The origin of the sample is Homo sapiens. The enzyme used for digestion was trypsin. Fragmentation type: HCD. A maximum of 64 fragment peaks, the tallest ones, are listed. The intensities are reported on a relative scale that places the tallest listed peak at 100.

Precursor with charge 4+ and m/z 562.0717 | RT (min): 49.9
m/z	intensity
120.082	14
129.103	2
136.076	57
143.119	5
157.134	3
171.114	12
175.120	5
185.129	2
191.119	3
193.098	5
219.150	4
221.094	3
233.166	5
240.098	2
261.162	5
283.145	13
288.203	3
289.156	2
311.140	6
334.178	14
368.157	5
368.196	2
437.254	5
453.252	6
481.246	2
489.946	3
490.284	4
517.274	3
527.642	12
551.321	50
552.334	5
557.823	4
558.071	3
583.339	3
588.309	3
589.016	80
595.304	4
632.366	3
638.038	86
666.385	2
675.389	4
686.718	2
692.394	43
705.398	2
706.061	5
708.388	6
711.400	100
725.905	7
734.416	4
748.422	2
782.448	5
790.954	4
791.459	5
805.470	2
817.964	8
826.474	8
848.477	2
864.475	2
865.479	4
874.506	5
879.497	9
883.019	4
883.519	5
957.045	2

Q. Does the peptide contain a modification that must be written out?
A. No, nothing to report.

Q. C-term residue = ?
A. Arginine [R].

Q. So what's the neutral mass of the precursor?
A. 2244.258 Da, which is the difference m/z − 1.00728 multiplied by 4.

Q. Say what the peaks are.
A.
175.120  y(1) +R
437.254  y(3) +VY
708.388  y(5) +RD
734.416  y(12)^2+
489.946  y(12)^3+
790.954  y(13)^2+ +L
527.642  y(13)^3+
826.474  y(14)^2+ +A
551.321  y(14)^3+
883.019  y(15)^2+ +L
589.016  y(15)^3+
638.038  y(16)^3+ +F
692.394  y(17)^3+ +Y
711.400  y(18)^3+ +G
171.114  b(2) +LG
334.178  b(3) +Y
481.246  b(4) +F
879.497  b(8)
725.905  y(12)-NH3^2+
782.448  y(13)-NH3^2+
817.964  y(14)-NH3^2+
874.506  y(15)-NH3^2+
143.119  a(2)
453.252  a(4)
157.134  int. LA-CO
185.129  int. LA
193.098  int. GY-CO
221.094  int. GY
233.166  int. FL-CO
261.162  int. FL
283.145  int. YF-CO
311.140  int. YF
120.082  immonium F
136.076  immonium Y
490.284  y(12)^3+ iso1
791.459  y(13)^2+ iso1
883.519  y(15)^2+ iso1

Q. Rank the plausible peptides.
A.
1) LGYFLALTGFRLKGRDVYR (very strong)

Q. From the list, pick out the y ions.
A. y1, y3, y5, y12, y13, y14, y15, y16, y17 and y18.

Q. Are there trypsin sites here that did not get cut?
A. The peptide has 3, after R11, K13 and R15.

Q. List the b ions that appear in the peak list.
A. b2, b3, b4 and b8.

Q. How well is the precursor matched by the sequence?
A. The expected m/z is 562.0706, making the error +2.0 ppm.